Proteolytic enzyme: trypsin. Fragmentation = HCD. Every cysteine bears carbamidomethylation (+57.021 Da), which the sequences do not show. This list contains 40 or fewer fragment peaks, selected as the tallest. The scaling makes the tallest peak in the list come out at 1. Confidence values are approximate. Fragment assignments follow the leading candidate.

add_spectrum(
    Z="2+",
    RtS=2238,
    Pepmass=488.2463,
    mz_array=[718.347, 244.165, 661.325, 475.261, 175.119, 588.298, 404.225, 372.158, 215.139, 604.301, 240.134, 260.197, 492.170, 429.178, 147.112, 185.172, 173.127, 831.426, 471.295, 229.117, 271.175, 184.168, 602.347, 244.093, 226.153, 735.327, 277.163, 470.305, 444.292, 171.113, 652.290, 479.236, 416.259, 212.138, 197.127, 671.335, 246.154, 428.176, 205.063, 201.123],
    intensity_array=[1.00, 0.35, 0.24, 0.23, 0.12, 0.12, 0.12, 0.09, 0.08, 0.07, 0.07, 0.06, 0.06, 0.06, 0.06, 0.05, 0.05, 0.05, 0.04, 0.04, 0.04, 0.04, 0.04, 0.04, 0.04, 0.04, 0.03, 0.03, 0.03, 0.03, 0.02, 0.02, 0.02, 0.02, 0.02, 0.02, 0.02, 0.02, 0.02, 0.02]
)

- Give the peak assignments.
  - IG internal, 171.113
- SI-CO internal, 173.127
- y1, 175.119
- SI internal, 201.123
- b3-H2O, 240.134
- GGE internal, 244.093
- y2, 246.154
- y4, 404.225
- y5, 475.261
- precursor-H2O^2, 479.236
- y6, 604.301
- y7, 661.325
- y8, 718.347
- y9, 831.426

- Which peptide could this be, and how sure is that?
  * GSIGGEAGTAR [very strong]

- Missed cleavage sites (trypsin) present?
  None were missed.